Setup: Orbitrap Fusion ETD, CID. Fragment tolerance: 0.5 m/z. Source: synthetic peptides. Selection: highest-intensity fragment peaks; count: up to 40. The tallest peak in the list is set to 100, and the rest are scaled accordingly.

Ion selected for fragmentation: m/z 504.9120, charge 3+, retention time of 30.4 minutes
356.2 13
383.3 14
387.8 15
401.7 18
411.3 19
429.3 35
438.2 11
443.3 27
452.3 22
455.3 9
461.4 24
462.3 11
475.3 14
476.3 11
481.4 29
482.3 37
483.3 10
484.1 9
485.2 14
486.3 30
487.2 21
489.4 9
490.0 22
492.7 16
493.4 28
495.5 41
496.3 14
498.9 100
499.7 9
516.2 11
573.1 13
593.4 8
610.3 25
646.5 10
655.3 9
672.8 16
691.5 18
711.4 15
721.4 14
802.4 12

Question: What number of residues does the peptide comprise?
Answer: Residue count: 13.

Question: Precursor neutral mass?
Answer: With 1.00728 as the proton mass, (m/z − 1.00728) × 3 = 1511.714 Da.

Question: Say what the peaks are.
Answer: 383.3 is y3, 482.3 is y4, 610.3 is y5, 711.4 is y6, 356.2 is y6²⁺, 672.8 is y11²⁺, 721.4 is y12²⁺, 655.3 is b6, 802.4 is b7, 401.7 is b7²⁺, 452.3 is b8²⁺, 516.2 is b9²⁺, 691.5 is b12²⁺, 593.4 is y5-NH3, 498.9 is prec-H2O³⁺, 483.3 is y4 M+1

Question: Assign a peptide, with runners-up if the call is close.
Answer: APGHYEFTQVHNL (0.99)